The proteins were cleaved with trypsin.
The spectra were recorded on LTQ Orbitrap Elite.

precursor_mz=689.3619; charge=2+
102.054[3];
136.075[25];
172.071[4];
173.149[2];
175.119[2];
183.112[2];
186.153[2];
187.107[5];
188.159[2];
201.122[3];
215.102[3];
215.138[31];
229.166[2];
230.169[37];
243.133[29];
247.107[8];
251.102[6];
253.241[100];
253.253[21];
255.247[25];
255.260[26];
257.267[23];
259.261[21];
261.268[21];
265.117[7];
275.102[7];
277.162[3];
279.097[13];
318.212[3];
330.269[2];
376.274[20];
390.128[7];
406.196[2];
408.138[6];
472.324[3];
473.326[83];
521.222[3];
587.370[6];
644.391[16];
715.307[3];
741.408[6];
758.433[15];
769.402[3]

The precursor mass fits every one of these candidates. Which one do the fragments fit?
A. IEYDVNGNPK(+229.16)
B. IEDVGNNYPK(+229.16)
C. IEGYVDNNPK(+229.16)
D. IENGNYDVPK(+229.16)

Answer: A, IEYDVNGNPK(+229.16). b and y ions that find a matching peak: 8 for A, 3 for B, 4 for C and 3 for D.

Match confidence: very strong
Fragment annotation:
mz,ion
473.326,y2
230.169,whole tag
215.138,a2
243.133,b2
136.075,imm(Y)
376.274,y1
644.391,y4
758.433,y5
390.128,int(EYD-H2O)
408.138,int(EYD)
587.370,y3
741.408,y5-NH3
102.054,imm(E)
521.222,b4
406.196,b3